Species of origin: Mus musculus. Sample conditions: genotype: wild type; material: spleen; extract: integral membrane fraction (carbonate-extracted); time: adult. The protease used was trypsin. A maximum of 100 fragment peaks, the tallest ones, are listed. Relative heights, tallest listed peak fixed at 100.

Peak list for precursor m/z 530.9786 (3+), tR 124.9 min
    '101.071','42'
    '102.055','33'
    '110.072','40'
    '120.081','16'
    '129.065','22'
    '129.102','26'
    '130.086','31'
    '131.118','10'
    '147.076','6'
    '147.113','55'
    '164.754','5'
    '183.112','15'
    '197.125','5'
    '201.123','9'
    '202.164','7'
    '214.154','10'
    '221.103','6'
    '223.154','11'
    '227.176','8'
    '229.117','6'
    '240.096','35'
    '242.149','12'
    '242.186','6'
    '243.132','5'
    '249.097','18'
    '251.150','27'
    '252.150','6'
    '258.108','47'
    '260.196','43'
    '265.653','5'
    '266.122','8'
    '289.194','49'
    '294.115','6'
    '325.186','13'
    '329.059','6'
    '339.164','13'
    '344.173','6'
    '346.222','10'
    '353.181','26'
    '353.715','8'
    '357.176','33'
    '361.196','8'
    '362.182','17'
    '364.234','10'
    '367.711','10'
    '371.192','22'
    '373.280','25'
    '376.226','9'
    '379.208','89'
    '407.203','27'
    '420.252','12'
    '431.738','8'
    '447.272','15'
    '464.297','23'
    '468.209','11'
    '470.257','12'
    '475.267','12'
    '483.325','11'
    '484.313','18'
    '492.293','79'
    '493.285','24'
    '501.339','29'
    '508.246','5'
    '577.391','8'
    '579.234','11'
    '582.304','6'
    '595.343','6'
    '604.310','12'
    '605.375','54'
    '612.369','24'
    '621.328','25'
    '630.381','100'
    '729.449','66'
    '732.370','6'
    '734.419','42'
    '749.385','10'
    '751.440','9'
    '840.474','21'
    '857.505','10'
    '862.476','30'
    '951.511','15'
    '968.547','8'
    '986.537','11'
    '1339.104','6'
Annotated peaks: y1 +K 147.11, y2 +L 260.20, y3 +I 373.28, y4 +Q 501.34, y5 +E 630.38, y6 +V 729.45, y7 +Q 857.51, y12(3+) 493.29, b2 +LQ 242.15, b3 +H 379.21, b4 +L 492.29, b5 +I 605.38, b6 +E 734.42, b6(2+) 367.71, b7 +Q 862.48, b7(2+) 431.74, y1-H2O 129.10, y1-NH3 130.09, y2-H2O 242.19, y4-H2O 483.33, y4-NH3 484.31, y5-H2O 612.37, y7-NH3 840.47, y7-H2O(2+) 420.25, y8-H2O 968.55, b3-H2O 361.20, b3-NH3 362.18, b4-NH3 475.27, a2 214.15, a4 464.30, internal VE-CO 201.12, internal HL-CO 223.15, internal LI 227.18, internal VE 229.12, internal EQ-H2O 240.10, internal IE 243.13, internal HL 251.15, internal EQ 258.11, internal QH 266.12, internal EQV-H2O 339.16, internal IEQ-H2O 353.18, internal EQV 357.18, internal HLI 364.23, internal IEQ 371.19, internal IEQV 470.26, Q immonium 101.07, E immonium 102.06, H immonium 110.07
Peptide: LQHLIEQVEQILK
ID confidence: very high, 99%
Precursor error: -0.1 ppm | Intensity explained: 76% | Bonds covered: 12 of 12 | Species: Mus musculus | Neutral mass: 1589.914 Da | Stretches of unproven order: none